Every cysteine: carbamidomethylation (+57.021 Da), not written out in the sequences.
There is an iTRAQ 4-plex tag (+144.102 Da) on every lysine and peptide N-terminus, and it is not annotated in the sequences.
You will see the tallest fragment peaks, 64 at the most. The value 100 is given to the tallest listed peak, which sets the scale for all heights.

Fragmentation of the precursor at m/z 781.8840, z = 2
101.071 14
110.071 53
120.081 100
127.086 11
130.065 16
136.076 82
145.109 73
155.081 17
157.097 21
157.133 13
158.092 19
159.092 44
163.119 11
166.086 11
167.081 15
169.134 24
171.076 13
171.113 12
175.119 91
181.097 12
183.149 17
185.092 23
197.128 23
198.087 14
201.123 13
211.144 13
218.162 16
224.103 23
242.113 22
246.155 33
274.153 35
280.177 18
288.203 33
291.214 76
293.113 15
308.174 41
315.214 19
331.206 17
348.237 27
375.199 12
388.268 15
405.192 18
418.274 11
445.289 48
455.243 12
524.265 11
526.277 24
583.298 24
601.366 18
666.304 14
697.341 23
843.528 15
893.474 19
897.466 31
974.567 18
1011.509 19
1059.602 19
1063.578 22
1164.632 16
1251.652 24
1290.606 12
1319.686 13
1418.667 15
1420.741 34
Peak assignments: y1+ = 175.119, y7+ = 897.466, y8+ = 1011.509, b1+ = 274.153, b2+ = 405.192, b4+ = 666.304, y1-NH3+ = 158.092, a1+ = 246.155, a3+ = 524.265, immonium F = 120.081, immonium Y = 136.076, whole tag = 145.109
Best hit: EMFNPMYALFR (98%)
Modifications: only the fixed ones
Monoisotopic mass: 1561.7543 Da
Precursor error: -0.6 ppm
Cleavages seen: 5 of 10
From protein: E3 ubiquitin-protein ligase HUWE1 (Huwe1, Q7TMY8)
Location: 4075-4085
Taxon: Mus musculus
Observed mass: 1561.753 Da
Residues whose order the peaks leave open: P5-F10

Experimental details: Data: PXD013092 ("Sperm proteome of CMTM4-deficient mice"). Taxonomy: Mus musculus. Experimental condition: material: sperm; itraq mix: Cmtm4 knockout and wild type. Enzyme used for proteolysis: trypsin. Which instrument? Q Exactive.